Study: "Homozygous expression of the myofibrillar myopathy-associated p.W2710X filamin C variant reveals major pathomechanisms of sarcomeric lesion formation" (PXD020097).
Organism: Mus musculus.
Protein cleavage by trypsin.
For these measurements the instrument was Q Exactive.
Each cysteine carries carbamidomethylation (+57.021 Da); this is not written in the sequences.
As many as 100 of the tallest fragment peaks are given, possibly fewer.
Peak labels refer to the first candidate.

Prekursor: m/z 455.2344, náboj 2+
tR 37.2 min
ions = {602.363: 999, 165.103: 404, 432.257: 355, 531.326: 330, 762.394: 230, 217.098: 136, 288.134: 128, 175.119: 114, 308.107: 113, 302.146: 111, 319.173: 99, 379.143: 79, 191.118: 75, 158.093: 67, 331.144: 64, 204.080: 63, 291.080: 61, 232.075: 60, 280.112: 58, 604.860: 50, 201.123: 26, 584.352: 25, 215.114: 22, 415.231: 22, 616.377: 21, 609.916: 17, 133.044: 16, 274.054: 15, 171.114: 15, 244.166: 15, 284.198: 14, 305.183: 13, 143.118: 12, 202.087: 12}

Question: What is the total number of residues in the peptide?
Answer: The peptide has 8 residues.

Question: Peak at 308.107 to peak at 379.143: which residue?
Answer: That is a gap of 71.036, so it matches alanine (A) (residue mass 71.037).

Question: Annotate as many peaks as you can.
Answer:
175.119: y(1) +R
319.173: y(3) +SG
432.257: y(4) +I
531.326: y(5) +V
602.363: y(6) +A
762.394: y(7) +C
308.107: b(2) +FC
379.143: b(3) +A
158.093: y(1)-NH3
215.114: y(2)-NH3
302.146: y(3)-NH3
415.231: y(4)-NH3
584.352: y(6)-H2O
280.112: a(2)
143.118: internal AV-CO
171.114: internal AV
201.123: internal IS
204.080: internal CA-CO
232.075: internal CA
284.198: internal AVI
331.144: internal CAV
133.044: C(cam) immonium

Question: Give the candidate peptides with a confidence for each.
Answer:
1. FCAVISGR: 0.99